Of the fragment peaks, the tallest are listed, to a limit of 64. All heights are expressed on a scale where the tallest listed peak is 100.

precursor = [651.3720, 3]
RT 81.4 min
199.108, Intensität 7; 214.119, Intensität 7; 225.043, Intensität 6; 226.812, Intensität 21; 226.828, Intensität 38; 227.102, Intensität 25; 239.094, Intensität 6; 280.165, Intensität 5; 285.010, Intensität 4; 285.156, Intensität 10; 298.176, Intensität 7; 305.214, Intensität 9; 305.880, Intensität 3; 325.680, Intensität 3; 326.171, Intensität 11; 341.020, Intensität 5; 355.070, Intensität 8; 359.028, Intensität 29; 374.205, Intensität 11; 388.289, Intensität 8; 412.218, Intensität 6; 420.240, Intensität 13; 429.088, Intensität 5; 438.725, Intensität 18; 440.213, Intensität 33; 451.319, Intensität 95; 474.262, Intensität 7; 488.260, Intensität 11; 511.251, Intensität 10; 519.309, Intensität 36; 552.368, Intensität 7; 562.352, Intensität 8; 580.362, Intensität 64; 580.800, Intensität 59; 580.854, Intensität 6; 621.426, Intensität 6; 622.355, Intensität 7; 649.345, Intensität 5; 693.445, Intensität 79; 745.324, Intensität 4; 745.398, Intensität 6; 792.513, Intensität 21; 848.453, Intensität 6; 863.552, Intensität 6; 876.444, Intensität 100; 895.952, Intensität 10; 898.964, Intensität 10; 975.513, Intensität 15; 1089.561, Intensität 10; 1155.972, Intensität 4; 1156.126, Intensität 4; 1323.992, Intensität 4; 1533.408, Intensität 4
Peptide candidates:
1) [+304.2071]-DVMPEVNAVLEK[+304.2071] (confidence 0.99)
Mods: a TMTpro tag on the N-terminus and a TMTpro tag on K12
Monoisotopic mass: 1951.0945 Da
Error: -0.2 ppm
Explained intensity: 63%
Neutral mass: 1951.094 Da
Residues whose order the peaks leave open: M3-E5
What each peak is:
876.444 → b5
451.319 → y1
693.445 → y3
580.362 → y2
519.309 → b2
440.213 → internal PEVN
227.102 → internal PE
792.513 → y4
975.513 → b6
420.240 → b1
326.171 → internal PEV
511.251 → internal PEVNA
285.156 → internal VNA
1089.561 → b7
305.214 → cleaved tag
562.352 → y2-H2O
214.119 → internal VN
199.108 → internal PE-CO
622.355 → a3
848.453 → a5
863.552 → y5

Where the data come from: The sample was digested using trypsin. The measurements were made on Orbitrap Fusion Lumos.